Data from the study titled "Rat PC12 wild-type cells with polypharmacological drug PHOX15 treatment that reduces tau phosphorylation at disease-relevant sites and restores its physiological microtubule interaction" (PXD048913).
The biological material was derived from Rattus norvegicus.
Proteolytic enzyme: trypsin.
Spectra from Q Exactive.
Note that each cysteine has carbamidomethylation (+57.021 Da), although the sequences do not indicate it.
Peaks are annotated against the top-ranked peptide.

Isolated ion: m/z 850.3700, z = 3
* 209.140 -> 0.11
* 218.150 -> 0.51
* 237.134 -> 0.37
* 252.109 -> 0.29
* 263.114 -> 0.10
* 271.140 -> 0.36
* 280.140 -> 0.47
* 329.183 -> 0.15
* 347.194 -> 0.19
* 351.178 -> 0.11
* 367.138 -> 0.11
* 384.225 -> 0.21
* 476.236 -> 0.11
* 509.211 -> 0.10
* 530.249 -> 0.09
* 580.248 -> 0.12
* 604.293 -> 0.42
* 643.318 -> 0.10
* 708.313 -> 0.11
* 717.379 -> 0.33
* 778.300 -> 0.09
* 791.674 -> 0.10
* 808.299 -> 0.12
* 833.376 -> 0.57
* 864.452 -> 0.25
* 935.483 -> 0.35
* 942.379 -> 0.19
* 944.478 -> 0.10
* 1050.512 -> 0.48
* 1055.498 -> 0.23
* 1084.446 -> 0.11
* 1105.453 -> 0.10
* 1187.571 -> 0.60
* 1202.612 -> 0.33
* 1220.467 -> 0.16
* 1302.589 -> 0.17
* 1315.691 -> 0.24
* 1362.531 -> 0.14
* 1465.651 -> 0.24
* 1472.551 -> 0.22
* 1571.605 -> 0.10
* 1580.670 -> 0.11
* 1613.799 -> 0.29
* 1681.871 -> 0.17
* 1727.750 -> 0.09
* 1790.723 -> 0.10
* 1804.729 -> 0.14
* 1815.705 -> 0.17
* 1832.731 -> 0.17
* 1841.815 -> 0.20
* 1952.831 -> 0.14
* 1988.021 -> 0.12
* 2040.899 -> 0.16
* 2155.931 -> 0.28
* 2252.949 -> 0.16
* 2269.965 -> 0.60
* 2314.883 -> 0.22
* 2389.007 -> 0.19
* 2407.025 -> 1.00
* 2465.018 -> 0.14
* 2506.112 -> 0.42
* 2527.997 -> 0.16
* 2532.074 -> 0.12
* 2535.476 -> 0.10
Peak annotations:
- y(2), 218.150
- y(3), 347.194
- y(4), 476.236
- y(6), 604.293
- y(7), 717.379
- y(8), 864.452
- y(9), 935.483
- y(10), 1050.512
- y(11), 1187.571
- y(12), 1302.589
- y(13), 1465.651
- y(15), 1727.750
- y(16), 1841.815
- y(18), 2040.899
- y(19), 2155.931
- y(20), 2269.965
- y(21), 2407.025
- b(2), 280.140
- b(4), 509.211
- b(5), 580.248
- b(6), 708.313
- b(9), 1084.446
- b(11), 1362.531
- b(15), 1832.731
- y(3)-H2O, 329.183
- y(5)-NH3, 530.249
- y(17)-NH3, 1952.831
- y(20)-NH3, 2252.949
- y(21)-H2O, 2389.007
- b(15)-NH3, 1815.705
- a(15), 1804.729
- internal HN, 252.109
- internal HND, 367.138
Interpretation: [Carbamyl]-VHNDAQNFDYDHDAFLGAEEAK
Probability: 75%
Neutral mass: 2548.088 Da